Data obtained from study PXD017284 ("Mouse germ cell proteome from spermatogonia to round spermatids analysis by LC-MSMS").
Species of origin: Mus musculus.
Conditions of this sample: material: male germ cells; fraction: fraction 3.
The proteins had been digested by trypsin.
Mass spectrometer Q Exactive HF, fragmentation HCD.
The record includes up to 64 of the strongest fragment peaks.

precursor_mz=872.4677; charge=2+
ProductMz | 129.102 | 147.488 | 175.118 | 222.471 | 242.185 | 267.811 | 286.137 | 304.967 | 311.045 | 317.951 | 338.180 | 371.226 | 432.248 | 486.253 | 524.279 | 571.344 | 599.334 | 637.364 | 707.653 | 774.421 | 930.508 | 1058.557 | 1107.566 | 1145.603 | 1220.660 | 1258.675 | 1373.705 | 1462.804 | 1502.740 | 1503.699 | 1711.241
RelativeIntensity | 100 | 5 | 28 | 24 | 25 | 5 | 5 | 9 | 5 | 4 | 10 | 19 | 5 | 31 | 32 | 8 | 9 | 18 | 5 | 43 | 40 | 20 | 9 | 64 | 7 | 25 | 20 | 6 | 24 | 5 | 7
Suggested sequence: LKEDISQGVHISVYR
Probability: 99%
Runners-up: -
Modifications: none
Chemical formula: C77H126N22O24
Error: -6.1 ppm
Cleavages seen: 11 of 14
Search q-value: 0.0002
Protein: U4/U6 small nuclear ribonucleoprotein Prp3 (Prpf3, Q922U1)
Protein's organism: Mus musculus
Observed mass: 1742.921 Da
Stretches of unproven order: L1-K2, G8-V9, S12-V13
Fragment matches:
175.118  y1
242.185  b2
338.180  y2
371.226  b3
486.253  b4
524.279  y4
571.344  a5
599.334  b5
637.364  y5
774.421  y6
930.508  y8
1058.557  y9
1107.566  b10
1145.603  y10
1220.660  b11
1258.675  y11
1373.705  y12
1502.740  y13